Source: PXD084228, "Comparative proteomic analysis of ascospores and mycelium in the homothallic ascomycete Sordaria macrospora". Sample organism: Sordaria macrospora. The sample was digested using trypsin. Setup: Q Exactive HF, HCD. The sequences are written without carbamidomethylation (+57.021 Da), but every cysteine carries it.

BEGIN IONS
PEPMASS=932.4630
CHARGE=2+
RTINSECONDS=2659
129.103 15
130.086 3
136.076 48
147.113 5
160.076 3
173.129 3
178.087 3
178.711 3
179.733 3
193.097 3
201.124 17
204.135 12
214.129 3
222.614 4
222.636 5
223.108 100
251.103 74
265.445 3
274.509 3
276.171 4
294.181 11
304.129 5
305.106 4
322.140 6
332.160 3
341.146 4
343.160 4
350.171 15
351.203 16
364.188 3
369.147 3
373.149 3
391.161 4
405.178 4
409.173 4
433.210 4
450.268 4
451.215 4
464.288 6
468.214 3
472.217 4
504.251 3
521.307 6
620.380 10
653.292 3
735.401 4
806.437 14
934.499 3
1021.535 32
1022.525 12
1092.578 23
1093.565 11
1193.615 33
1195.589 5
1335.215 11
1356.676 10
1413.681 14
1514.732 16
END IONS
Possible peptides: no reliable match
Precursor neutral mass: 1862.911 Da